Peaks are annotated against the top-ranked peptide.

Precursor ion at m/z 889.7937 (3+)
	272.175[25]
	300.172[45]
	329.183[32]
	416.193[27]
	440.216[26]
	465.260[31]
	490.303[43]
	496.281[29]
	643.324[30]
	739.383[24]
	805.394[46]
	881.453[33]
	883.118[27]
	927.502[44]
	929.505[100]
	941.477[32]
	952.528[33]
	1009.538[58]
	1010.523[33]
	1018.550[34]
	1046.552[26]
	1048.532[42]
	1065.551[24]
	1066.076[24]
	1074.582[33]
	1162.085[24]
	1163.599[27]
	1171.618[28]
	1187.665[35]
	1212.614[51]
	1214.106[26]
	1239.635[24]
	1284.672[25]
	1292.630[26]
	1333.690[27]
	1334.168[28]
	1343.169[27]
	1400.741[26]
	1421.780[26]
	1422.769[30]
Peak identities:
440.216  internal PGEGV
465.260  y9^2
490.303  y4
927.502  b9
929.505  y9
1074.582  b10
1187.665  b11
1333.690  b12-17
Match: MTAARPLSVFLYEC(+57.02)VPGEGVPVFK (uncertain)

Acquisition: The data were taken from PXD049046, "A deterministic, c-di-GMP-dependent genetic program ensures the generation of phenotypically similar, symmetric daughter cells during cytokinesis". Source species: Myxococcus xanthus. Experimental condition: material: cells; treatment: biotin 100 µM and cephalexin 35 µg/ml; time: 4 h; medium: 1% CTT liquid medium; extract: streptavidin enrichment of biotinylated proteins, on-bead tryptic digest. The proteins had been digested by trypsin. Fragmentation: HCD; instrument: Orbitrap Exploris 480.